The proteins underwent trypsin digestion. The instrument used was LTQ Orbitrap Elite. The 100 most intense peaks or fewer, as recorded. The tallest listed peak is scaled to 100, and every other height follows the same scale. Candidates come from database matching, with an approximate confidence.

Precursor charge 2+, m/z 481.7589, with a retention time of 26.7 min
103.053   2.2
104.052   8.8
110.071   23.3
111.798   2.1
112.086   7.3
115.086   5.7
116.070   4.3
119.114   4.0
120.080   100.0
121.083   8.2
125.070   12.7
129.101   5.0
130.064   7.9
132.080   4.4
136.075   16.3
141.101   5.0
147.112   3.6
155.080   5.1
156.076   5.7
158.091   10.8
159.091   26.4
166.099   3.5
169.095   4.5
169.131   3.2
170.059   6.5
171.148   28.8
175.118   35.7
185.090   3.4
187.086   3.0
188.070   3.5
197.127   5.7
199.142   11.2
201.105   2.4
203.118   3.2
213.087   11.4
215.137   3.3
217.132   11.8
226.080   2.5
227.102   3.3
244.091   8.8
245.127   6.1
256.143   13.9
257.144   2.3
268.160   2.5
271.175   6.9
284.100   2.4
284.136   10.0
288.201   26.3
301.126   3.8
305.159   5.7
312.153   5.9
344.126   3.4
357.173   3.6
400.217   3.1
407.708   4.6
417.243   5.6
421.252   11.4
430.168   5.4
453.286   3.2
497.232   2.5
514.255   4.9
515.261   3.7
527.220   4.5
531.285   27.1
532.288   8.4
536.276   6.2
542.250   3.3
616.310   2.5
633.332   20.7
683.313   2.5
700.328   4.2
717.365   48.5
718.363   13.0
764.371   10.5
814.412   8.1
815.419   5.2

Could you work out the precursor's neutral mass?
961.503 Da, calculated as (m/z − 1.00728) × 2.

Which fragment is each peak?
y1+ at 175.118; y3+ at 421.252; y4+ at 536.276; y5+ at 633.332; y6+ at 764.371; b2+ at 199.142; y1-NH3+ at 158.091; y2-NH3+ at 305.159; y5-NH3+ at 616.310; a2+ at 171.148; internal PDV at 312.153; internal MPD at 344.126; imm M at 104.052; imm R-NH3 at 112.086; imm F at 120.080; imm F isotope at 121.083

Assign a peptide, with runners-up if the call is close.
- VVMPDVFR	high

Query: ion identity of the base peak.
m/z 120.080: imm F, the immonium ion of phenylalanine.

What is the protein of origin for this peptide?
Carboxymethylenebutenolidase homolog (CLF_105875, H2KRB2, Clonorchis sinensis), residues 137 to 144; it is shared, with other genes numbering 3.

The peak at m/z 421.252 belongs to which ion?
Ion y3+ is the peak at m/z 421.252: the last 3 residues (VFR), charge 1+.